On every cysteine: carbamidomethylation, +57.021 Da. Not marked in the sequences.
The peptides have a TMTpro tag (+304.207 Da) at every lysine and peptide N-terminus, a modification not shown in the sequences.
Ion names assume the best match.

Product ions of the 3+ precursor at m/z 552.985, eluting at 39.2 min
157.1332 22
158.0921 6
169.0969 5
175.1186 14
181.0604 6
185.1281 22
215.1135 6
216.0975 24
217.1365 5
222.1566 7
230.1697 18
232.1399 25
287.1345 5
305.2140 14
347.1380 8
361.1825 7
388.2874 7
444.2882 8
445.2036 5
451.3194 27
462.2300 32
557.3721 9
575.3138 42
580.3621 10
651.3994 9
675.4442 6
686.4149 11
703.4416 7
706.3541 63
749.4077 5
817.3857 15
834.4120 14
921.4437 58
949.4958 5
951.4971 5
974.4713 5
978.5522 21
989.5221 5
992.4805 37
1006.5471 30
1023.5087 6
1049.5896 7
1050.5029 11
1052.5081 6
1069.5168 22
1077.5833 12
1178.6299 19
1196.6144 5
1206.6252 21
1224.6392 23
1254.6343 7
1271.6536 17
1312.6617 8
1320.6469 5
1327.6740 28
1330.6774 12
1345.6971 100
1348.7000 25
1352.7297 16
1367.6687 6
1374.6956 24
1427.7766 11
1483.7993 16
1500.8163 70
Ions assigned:
y1 +K	451.3194
y2 +E	580.3621
y3 +A	651.3994
b3 +RLE	703.4416
b6 +SSE	1006.5471
b7 +A	1077.5833
b8 +E	1206.6252
y8-H2O	1178.6299
b2-NH3	557.3721
b3-NH3	686.4149
b6-NH3	989.5221
a3	675.4442
a6	978.5522
a7	1049.5896
tag ion	305.2140
Hits:
1. RLESSEAEK 99%
PTMs: only the fixed ones
Explained intensity: 19%
From protein: Ankycorbin (Rai14, Q9EP71)

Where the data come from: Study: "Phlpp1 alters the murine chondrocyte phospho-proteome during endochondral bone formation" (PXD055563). The sample derives from Mus musculus. Conditions of this sample: material: chondrocytes; extract: total protein (unenriched); fraction: 10. Cleaved with trypsin. Mass spectrometer: Orbitrap Fusion Lumos.